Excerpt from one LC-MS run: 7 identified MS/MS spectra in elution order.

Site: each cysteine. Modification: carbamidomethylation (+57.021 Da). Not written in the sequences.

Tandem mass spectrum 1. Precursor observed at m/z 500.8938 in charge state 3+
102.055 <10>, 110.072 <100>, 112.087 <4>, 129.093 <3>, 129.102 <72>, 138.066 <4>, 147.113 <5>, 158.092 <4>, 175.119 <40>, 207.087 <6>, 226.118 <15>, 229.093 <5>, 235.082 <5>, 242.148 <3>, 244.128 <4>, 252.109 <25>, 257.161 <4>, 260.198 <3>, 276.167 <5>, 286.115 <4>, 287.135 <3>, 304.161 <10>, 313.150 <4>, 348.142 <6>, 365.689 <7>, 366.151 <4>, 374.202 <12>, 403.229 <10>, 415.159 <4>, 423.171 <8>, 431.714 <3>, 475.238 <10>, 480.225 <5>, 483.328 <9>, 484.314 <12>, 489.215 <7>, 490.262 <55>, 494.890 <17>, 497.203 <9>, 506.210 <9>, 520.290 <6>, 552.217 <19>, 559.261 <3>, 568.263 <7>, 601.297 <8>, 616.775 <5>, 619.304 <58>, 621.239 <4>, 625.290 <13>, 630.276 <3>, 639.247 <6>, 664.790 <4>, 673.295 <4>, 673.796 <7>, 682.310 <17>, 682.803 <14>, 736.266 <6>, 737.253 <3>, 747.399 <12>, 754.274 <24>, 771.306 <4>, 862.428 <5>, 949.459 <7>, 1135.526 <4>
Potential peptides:
  HNNGESDKESVER: 99%
Protein match: Uncharacterized protein (AXG93_557s1030, A0A176VPU3)
Observed mass: 1499.660 Da
Order not fixed by the main ion series: none
Fragment annotation: 102.055 = imm. E; 110.072 = imm. H; 112.087 = imm. R-NH3; 158.092 = y(1)-NH3; 175.119 = y(1); 229.093 = internal NN; 235.082 = b(2)-NH3; 244.128 = internal DK; 252.109 = b(2); 286.115 = internal NNG; 287.135 = y(2)-NH3; 304.161 = y(2); 348.142 = b(3)-H2O; 365.689 = y(6)-NH3(2+); 366.151 = b(3); 374.202 = y(6)(2+); 403.229 = y(3); 415.159 = internal NNGE; 423.171 = b(4); 431.714 = y(7)(2+); 475.238 = y(8)(2+); 490.262 = y(4); 494.890 = prec-H2O(3+); 497.203 = b(9)-H2O(2+); 506.210 = b(9)(2+); 552.217 = b(5); 559.261 = y(10)-H2O(2+); 568.263 = y(10)(2+); 601.297 = y(5)-H2O; 616.775 = y(11)-NH3(2+); 619.304 = y(5); 621.239 = b(6)-H2O; 625.290 = y(11)(2+); 639.247 = b(6); 673.295 = y(12)-H2O(2+); 673.796 = y(12)-NH3(2+); 682.310 = y(12)(2+); 736.266 = b(7)-H2O; 737.253 = b(7)-NH3; 747.399 = y(6); 754.274 = b(7); 862.428 = y(7); 949.459 = y(8); 1135.526 = y(10)

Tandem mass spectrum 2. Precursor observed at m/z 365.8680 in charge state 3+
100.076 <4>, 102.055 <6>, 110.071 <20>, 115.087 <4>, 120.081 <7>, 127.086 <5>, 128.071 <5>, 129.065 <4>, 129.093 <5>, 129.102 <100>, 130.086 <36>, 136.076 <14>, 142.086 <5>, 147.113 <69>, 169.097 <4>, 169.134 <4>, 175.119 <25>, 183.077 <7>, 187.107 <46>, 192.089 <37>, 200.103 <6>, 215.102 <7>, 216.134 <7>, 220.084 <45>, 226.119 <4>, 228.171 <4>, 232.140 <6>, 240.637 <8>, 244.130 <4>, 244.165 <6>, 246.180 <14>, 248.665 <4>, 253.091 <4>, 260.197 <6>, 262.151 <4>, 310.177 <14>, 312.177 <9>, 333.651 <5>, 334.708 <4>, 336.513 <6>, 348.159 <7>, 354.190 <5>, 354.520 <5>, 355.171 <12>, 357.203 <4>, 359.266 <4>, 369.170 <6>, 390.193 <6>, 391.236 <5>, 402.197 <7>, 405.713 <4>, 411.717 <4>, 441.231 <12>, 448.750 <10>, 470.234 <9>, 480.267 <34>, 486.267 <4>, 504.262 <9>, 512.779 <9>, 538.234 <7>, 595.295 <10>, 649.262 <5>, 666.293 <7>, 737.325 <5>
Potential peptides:
  AQDREHIVK: 99%
Protein match: DNA gyrase subunit A, chloroplastic/mitochondrial (AXG93_3218s1270, A0A176WHT3)
Observed mass: 1094.582 Da
Order not fixed by the main ion series: R4-E5
Fragment annotation: 102.055 = imm. E; 110.071 = imm. H; 129.102 = y(1)-H2O; 130.086 = y(1)-NH3; 147.113 = y(1); 183.077 = b(2)-NH3; 200.103 = b(2); 228.171 = y(2)-H2O; 246.180 = y(2); 248.665 = y(4)(2+); 359.266 = y(3); 369.170 = b(6)(2+); 391.236 = y(6)(2+); 448.750 = y(7)(2+); 504.262 = y(8)-NH3(2+); 512.779 = y(8)(2+); 538.234 = internal DREH; 737.325 = b(6)

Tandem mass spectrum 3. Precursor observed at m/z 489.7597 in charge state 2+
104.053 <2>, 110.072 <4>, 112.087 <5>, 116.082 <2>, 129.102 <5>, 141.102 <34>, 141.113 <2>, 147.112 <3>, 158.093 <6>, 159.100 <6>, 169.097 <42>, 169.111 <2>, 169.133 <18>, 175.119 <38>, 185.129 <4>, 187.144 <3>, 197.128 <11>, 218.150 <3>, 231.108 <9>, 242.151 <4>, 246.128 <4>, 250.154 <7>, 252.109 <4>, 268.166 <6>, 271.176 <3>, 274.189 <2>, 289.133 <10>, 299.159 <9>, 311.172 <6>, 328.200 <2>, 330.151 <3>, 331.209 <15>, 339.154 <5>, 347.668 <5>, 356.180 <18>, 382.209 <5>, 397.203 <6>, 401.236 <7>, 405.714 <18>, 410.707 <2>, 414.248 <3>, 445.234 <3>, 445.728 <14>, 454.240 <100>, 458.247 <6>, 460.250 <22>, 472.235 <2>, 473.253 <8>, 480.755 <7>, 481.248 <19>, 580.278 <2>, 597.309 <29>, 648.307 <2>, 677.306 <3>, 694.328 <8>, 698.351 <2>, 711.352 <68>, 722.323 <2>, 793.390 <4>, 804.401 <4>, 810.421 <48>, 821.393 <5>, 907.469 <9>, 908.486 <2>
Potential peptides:
  APVNHEGVR: 99%
Observed mass: 977.505 Da
Order not fixed by the main ion series: none
Fragment annotation: 110.072 = imm. H; 112.087 = imm. R-NH3; 141.102 = a(2); 158.093 = y(1)-NH3; 169.097 = b(2); 169.133 = internal PV-CO; 175.119 = y(1); 197.128 = internal PV; 250.154 = b(3)-H2O; 252.109 = internal NH; 268.166 = b(3); 274.189 = y(2); 299.159 = y(5)(2+); 311.172 = internal PVN; 331.209 = y(3); 347.668 = y(6)-NH3(2+); 356.180 = y(6)(2+); 382.209 = b(4); 397.203 = y(7)-NH3(2+); 405.714 = y(7)(2+); 445.234 = y(8)-H2O(2+); 445.728 = y(8)-NH3(2+); 454.240 = y(8)(2+); 460.250 = y(4); 480.755 = prec-H2O(2+); 481.248 = prec-NH3(2+); 580.278 = y(5)-NH3; 597.309 = y(5); 648.307 = b(6); 694.328 = y(6)-NH3; 711.352 = y(6); 793.390 = y(7)-NH3; 804.401 = b(8); 810.421 = y(7); 907.469 = y(8)

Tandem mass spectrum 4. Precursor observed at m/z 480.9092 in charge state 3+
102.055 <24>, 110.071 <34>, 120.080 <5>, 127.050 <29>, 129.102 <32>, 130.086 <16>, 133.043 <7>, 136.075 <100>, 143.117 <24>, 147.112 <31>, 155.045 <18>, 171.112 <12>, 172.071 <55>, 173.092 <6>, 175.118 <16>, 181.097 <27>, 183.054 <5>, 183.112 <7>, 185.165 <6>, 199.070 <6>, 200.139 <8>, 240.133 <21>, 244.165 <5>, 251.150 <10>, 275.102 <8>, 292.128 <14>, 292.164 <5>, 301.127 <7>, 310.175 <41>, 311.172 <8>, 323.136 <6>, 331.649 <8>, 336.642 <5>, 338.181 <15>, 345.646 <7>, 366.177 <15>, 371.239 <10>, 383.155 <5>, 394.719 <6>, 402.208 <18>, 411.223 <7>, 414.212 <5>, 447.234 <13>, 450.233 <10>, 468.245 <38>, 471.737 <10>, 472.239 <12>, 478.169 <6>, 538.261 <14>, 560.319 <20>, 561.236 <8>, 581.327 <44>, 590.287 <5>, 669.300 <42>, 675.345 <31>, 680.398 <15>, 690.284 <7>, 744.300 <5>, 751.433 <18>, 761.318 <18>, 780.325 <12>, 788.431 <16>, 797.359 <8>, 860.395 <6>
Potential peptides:
  CKANSEAVLGTYK: 99%
Protein match: Fructose-bisphosphate aldolase (AXG93_4324s1250, A0A176VZW8)
Observed mass: 1439.706 Da
Order not fixed by the main ion series: C1-E6
Fragment annotation: 102.055 = imm. E; 129.102 = y(1)-H2O; 130.086 = y(1)-NH3; 133.043 = a(1); 136.075 = imm. Y; 147.112 = y(1); 292.164 = y(2)-H2O; 310.175 = y(2); 336.642 = b(6)-H2O(2+); 345.646 = b(6)(2+); 411.223 = y(3); 450.233 = y(4)-H2O; 468.245 = y(4); 581.327 = y(5); 680.398 = y(6); 690.284 = b(6); 744.300 = b(7)-NH3; 751.433 = y(7); 761.318 = b(7); 860.395 = b(8)
Another precursor seems to contribute: GNLDLHYK (2+), giving 172.071 = b(2); 447.234 = y(3); 560.319 = y(4); 675.345 = y(5); 788.431 = y(6)

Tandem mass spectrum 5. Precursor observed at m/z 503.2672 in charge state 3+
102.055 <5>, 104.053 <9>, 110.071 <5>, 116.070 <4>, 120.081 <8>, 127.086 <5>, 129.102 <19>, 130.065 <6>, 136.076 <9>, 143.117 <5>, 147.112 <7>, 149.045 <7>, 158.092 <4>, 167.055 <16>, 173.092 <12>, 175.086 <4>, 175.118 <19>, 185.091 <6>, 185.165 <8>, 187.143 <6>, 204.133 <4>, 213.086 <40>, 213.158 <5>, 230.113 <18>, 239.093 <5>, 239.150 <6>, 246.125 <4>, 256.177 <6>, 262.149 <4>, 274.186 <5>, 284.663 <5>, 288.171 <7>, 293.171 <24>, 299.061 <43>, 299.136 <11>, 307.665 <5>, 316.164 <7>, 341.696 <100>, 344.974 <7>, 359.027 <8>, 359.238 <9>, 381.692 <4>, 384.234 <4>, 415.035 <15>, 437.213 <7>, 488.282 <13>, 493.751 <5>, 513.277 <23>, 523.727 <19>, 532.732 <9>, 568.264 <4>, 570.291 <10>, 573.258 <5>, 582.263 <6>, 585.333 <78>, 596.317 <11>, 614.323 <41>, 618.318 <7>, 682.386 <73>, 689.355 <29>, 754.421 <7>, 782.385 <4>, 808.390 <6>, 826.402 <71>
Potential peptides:
  VRQETPDPPEALR: 99%
Observed mass: 1506.780 Da
Order not fixed by the main ion series: V1-R2, P6-D7, A11-L12
Fragment annotation: 102.055 = imm. E; 120.081 = b(2)-NH3(2+); 158.092 = y(1)-NH3; 175.118 = y(1); 185.091 = internal PD-CO; 213.086 = internal PD; 239.150 = b(2)-NH3; 256.177 = b(2); 293.171 = y(5)(2+); 307.665 = b(5)(2+); 341.696 = y(6)(2+); 359.238 = y(3); 384.234 = b(3); 488.282 = y(4); 513.277 = b(4); 585.333 = y(5); 596.317 = b(5)-H2O; 614.323 = b(5); 682.386 = y(6); 808.390 = b(7)-H2O; 826.402 = b(7)

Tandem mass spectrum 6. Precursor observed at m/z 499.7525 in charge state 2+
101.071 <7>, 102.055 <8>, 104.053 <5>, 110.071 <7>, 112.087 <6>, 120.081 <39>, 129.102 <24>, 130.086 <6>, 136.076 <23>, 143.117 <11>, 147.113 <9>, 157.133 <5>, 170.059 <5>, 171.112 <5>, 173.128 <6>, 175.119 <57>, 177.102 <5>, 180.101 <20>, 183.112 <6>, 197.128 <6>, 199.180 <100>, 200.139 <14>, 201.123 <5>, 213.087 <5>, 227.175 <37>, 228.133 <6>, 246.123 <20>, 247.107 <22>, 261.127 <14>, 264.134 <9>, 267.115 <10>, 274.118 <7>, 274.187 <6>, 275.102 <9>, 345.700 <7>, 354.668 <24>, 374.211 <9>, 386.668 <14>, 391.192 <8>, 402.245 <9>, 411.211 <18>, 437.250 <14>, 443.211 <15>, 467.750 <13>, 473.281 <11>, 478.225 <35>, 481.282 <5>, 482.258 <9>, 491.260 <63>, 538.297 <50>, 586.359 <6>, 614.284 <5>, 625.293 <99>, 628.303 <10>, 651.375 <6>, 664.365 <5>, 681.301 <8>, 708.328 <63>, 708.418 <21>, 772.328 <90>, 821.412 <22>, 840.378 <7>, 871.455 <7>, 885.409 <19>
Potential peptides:
  ILM[+15.9949]FSTDR: 99%
Protein match: PCI domain-containing protein (AXG93_1217s1130, A0A176VU50)
Observed mass: 997.490 Da
Order not fixed by the main ion series: T6-D7
Fragment annotation: 104.053 = imm. M; 112.087 = imm. R-NH3; 120.081 = imm. F; 175.119 = y(1); 199.180 = a(2); 227.175 = b(2); 261.127 = internal LM[+15.9949]; 354.668 = y(6)-CH4SO(2+); 374.211 = b(3); 386.668 = y(6)(2+); 391.192 = y(3); 411.211 = y(7)-CH4SO(2+); 443.211 = y(7)(2+); 467.750 = prec-CH4SO(2+); 478.225 = y(4); 625.293 = y(5); 708.328 = y(6)-CH4SO; 772.328 = y(6); 821.412 = y(7)-CH4SO; 885.409 = y(7)

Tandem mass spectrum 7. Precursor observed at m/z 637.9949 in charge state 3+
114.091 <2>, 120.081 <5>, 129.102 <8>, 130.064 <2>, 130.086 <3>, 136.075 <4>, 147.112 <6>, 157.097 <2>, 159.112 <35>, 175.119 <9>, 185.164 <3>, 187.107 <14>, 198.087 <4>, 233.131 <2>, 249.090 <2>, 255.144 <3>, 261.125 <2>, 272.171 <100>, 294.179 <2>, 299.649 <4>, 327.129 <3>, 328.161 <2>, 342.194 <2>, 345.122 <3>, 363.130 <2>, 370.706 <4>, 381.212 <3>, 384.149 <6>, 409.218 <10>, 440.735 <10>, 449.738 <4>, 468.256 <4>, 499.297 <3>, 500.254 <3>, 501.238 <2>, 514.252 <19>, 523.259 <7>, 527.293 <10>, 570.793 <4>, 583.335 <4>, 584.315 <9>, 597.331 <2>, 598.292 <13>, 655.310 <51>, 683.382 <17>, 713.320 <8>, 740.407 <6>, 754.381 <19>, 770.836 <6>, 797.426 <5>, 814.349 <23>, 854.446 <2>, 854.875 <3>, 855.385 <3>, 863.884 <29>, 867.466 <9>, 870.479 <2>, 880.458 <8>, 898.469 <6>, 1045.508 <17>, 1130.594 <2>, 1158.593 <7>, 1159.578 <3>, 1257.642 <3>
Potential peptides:
  RDVGVGVGGTM[+15.9949]LVGPNDPR: 99%
Protein match: Uncharacterized protein (AXG93_4193s1450, A0A176W3Z4)
Observed mass: 1910.963 Da
Order not fixed by the main ion series: R1-V5, N16-D17
Fragment annotation: 129.102 = internal VG-CO; 157.097 = internal VG; 175.119 = y(1); 233.131 = internal M[+15.9949]L-CO; 249.090 = internal TM[+15.9949]; 255.144 = y(2)-NH3; 261.125 = internal M[+15.9949]L; 272.171 = y(2); 299.649 = y(5)(2+); 327.129 = internal PND; 328.161 = y(6)(2+); 342.194 = b(7)(2+); 363.130 = internal GGTM[+15.9949]; 370.706 = b(8)(2+); 384.149 = internal GPND; 440.735 = b(10)-H2O(2+); 449.738 = b(10)(2+); 499.297 = a(5); 501.238 = y(4); 514.252 = b(11)-H2O(2+); 523.259 = b(11)(2+); 527.293 = b(5); 570.793 = b(12)-H2O(2+); 584.315 = b(6); 598.292 = y(5); 655.310 = y(6); 683.382 = b(7); 740.407 = b(8); 754.381 = y(7); 797.426 = b(9); 867.466 = y(8); 870.479 = a(10); 880.458 = b(10)-H2O; 898.469 = b(10); 1045.508 = b(11); 1130.594 = a(12); 1158.593 = b(12); 1257.642 = b(13)

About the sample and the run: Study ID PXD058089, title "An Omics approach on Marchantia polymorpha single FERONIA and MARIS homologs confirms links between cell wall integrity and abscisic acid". Organism(s): Marchantia polymorpha. The sample: run type: fraction series; material: thallus with rhizoids; pooled conditions: Tak-1, Tak-2, Mpfer-1, Mpmri-1; extract: strong cation exchange fractionation; fraction: SCX fraction 8. The enzyme used for digestion was trypsin. Spectra from Q Exactive Plus, fragmentation method HCD.